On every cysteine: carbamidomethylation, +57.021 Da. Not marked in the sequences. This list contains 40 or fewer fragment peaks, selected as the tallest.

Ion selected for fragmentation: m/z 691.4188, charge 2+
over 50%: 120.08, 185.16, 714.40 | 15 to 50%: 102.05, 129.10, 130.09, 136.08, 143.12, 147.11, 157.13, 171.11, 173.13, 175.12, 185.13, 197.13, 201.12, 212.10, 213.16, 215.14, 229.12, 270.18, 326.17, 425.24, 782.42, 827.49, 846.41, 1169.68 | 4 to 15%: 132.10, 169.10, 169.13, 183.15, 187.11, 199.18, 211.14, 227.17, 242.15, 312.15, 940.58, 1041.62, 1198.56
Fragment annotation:
129.10: y1-H2O
130.09: y1-NH3
147.11: y1
185.16: a2
213.16: b2
242.15: int(LGA)
270.18: b3
326.17: int(LPD)
714.40: y6
827.49: y7
940.58: y8
1041.62: y9
1169.68: y11
Rank 1: VLGATLLPDLIQ[Deamidated]K [95%]
Calculated mass: 1380.8228 Da | Bond coverage: 7 of 12 | Protein: Puromycin-sensitive aminopeptidase (NPEPPS, P55786) | Residues: 782-794 | Taxon: Homo sapiens | Residues the ladder does not order: V1-L2, P8-Q12

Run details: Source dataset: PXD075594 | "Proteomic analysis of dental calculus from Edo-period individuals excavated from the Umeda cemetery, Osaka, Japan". Material from Homo sapiens was analysed. The sample: material: dental calculus (archaeological). Protein cleavage by trypsin. Fragmentation: HCD; instrument: Q Exactive Plus.